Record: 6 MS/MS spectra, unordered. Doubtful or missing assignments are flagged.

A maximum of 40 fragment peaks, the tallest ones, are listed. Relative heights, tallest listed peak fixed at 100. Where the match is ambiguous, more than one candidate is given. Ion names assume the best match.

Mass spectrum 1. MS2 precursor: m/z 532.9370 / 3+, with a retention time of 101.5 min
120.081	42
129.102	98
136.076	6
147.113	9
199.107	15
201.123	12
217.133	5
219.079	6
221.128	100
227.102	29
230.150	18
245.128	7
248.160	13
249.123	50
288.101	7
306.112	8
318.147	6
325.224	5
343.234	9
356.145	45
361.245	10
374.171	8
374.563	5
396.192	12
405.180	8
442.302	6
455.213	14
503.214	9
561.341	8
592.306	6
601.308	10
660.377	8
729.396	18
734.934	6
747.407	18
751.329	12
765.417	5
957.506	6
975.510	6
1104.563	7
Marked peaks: nothing assigned
Best hit: no peptide assigned
Measured neutral mass: 1595.789 Da

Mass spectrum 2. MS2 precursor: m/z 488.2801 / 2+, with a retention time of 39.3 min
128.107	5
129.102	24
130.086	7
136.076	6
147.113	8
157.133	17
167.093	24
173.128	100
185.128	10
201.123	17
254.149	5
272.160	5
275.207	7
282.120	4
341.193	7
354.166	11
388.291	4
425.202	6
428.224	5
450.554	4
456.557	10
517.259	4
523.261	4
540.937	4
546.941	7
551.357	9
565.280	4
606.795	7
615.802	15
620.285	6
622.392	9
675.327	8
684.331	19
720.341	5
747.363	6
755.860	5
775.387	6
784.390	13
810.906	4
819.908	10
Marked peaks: y1 +K = 147.113 | y2 +K = 275.207 | y3 +L = 388.291 | y4 +Y = 551.357 | y5 +A = 622.392 | b3 +[Glu->pyro-Glu]-EEL = 354.166 | b4 +A = 425.202 | y1-H2O = 129.102 | y1-NH3 = 130.086 | imm Y = 136.076
Best hit: [Glu->pyro-Glu]-EELAYLKK
Probability correct: 70%
Measured neutral mass: 974.546 Da

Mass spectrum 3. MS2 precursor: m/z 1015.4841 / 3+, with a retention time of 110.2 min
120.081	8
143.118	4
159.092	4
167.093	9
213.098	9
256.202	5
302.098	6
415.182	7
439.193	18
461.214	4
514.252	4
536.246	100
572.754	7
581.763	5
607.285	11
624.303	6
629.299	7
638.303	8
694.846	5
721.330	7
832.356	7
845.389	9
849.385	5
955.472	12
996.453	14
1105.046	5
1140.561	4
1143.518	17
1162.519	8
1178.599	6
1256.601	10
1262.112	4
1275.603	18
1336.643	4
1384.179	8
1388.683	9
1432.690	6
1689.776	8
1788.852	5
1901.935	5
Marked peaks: y1 +H[Carbamidomethyl] = 213.098 | y3 +PE = 439.193 | y4 +P = 536.246 | y5 +A = 607.285 | y6 +N = 721.330 | y7 +Q = 849.385 | y8 +F = 996.453 | y9 +F = 1143.518 | y10 +I = 1256.601 | b11 = 1162.519 | b11++ = 581.763 | b12 +I = 1275.603 | b12++ = 638.303 | b13 +I = 1388.683 | b13++ = 694.846 | b16 +ADD = 1689.776 | b16++ = 845.389 | b17 +V = 1788.852 | b18 +I = 1901.935 | y7-NH3 = 832.356 | b11-H2O++ = 572.754 | b12-H2O++ = 629.299 | ADD internal = 302.098 | IADD internal = 415.182 | FQNA internal = 461.214 | imm F = 120.081
Best hit: MDDGQVRTASTIIADDVIFFQNAPPEH[Carbamidomethyl]
Probability correct: 75%
Measured neutral mass: 3043.430 Da

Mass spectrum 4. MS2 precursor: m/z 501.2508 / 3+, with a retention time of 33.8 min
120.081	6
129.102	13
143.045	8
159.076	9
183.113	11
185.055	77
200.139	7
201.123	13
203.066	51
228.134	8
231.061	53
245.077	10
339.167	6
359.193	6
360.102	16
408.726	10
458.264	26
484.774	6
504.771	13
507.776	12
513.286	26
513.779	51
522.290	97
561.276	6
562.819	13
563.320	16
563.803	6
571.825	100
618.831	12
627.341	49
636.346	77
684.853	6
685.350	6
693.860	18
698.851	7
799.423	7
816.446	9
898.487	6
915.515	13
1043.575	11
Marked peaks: y4 = 561.276 | y5++ +R = 359.193 | y6 +V = 816.446 | y6++ = 408.726 | y7 +V = 915.515 | y7++ = 458.264 | y8 +Q = 1043.575 | y8++ = 522.290 | y9++ +V = 571.825 | y10++ +E = 636.346 | y11++ +D = 693.860 | b2 +DD = 231.061 | b3 +E = 360.102 | y1-H2O = 129.102 | y6-NH3 = 799.423 | y7-NH3 = 898.487 | y8-NH3++ = 513.779 | y10-H2O++ = 627.341 | y11-H2O++ = 684.853 | y11-NH3++ = 685.350 | a2 = 203.066 | VQ-CO internal = 200.139 | VQ internal = 228.134 | DE internal = 245.077
Best hit: DDEVQVVRGH[Carbamidomethyl]YK
Probability correct: 70%
Measured neutral mass: 1500.731 Da

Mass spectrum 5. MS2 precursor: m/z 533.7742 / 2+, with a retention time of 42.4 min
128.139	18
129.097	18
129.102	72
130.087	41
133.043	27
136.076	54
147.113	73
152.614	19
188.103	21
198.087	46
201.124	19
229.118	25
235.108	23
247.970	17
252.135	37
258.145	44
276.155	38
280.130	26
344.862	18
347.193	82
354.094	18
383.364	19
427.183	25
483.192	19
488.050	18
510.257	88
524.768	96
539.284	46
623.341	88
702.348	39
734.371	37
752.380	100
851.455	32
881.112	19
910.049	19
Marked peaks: y1 +K = 147.113 | y2 +E = 276.155 | y3 +A = 347.193 | y4 +Y = 510.257 | y5 +L = 623.341 | y6 +E = 752.380 | y7 +V = 851.455 | y1-H2O = 129.102 | y1-NH3 = 130.087 | y2-H2O = 258.145 | y6-H2O = 734.371 | b2-H2O = 198.087 | b4-NH3 = 427.183 | b5-H2O = 539.284 | b6-H2O = 702.348 | a2 = 188.103 | precursor-H2O++ = 524.768 | VE-CO internal = 201.124 | VE internal = 229.118 | YA internal = 235.108 | imm Y = 136.076
Best hit: QSVELYAEK
Probability correct: 99%
Formula: C47H75N11O17 | Error: -0.4 ppm | Cleavages seen: 7 of 8 | Measured neutral mass: 1065.534 Da

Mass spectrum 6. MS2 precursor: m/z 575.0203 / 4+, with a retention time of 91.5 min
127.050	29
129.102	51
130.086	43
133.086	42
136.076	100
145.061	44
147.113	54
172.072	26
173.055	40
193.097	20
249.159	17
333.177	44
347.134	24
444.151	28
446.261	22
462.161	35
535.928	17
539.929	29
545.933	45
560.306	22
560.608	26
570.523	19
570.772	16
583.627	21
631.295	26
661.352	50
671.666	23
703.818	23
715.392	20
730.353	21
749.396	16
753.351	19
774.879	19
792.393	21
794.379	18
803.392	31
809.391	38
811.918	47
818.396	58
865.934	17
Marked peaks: y1 +K = 147.113 | y3 +GE = 333.177 | y4 +L = 446.261 | y5 +N = 560.306 | y6 +T = 661.352 | y7 +M = 792.393 | b2 +DG = 173.055 | b13++ = 703.818 | b14++ +V = 753.351 | y1-H2O = 129.102 | y1-NH3 = 130.086 | a2 = 145.061 | precursor-H2O++++ = 570.523 | precursor-NH3++++ = 570.772
Best hit: DGNGFISAAELRHVMTNLGEK with a calcium ion in place of two protons (+37.947 Da) (unlocalised)
Probability correct: 40%
Measured neutral mass: 2296.052 Da

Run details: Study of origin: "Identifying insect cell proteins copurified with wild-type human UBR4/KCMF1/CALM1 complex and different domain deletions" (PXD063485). The biological material was derived from Trichoplusia ni. Experimental condition: strain: High Five cells; material: purified recombinant human UBR4/KCMF1/CALM1 complex with copurified insect proteins; extract: HisTrap affinity and size-exclusion purification. enzyme=trypsin. Mass spectrometer: Orbitrap Exploris 480. Fragmentation method: HCD.